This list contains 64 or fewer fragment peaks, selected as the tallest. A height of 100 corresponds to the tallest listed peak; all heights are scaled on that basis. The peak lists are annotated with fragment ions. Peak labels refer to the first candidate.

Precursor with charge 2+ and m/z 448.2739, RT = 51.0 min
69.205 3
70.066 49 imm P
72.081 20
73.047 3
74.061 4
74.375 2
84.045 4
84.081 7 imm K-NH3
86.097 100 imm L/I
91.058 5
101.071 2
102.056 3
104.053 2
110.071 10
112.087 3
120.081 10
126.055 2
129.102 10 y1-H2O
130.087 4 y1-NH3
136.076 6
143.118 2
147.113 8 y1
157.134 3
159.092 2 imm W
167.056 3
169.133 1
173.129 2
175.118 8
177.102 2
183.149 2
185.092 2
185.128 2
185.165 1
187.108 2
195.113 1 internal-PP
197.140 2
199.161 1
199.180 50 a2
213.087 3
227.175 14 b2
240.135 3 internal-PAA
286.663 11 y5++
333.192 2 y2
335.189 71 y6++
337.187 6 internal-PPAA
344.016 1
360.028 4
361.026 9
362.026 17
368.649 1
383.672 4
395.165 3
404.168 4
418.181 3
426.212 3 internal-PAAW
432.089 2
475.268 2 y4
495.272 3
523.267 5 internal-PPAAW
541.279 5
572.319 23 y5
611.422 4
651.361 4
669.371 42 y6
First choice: LLPPAAWK
Estimated confidence: confident, 99%
Alternatives: none
Mods: none
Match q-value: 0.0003
Protein match: Reverse transcriptase domain-containing protein (Pden_0447, A1AZ67)
Position in protein: 740-747
Neutral mass: 894.533 Da
Order not shown by the fragments: none

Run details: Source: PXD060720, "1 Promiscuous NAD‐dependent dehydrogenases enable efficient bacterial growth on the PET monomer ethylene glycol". The biological source of the sample is Paracoccus denitrificans SD1. Digested with trypsin. Note that the data were acquired on Orbitrap Exploris 480 with HCD fragmentation.